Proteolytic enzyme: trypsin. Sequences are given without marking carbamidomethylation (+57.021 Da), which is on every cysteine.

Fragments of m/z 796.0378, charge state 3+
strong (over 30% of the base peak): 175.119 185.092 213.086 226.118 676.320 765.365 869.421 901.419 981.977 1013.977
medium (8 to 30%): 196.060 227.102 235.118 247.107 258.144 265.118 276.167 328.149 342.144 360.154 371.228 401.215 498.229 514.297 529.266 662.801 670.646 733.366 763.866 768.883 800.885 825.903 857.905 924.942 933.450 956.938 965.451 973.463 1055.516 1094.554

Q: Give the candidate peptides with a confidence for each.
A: DPFPQSNAPIM(+15.99)DEEREIPER 0.99

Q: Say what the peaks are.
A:
175.119,y1
185.092,a2
213.086,b2
226.118,int PQ
227.102,int PE
342.144,b3-18
360.154,b3
401.215,y3
498.229,int PQSNA
514.297,y4
529.266,y8^2+
676.320,y17^3+
733.366,y12-64^2+
765.365,y12^2+
768.883,y13-64^2+
800.885,y13^2+
825.903,y14-64^2+
857.905,y14^2+
869.421,y15-64^2+
901.419,y15^2+
933.450,y16-64^2+
956.938,y16-17^2+
965.451,y16^2+
981.977,y17-64^2+
1013.977,y17^2+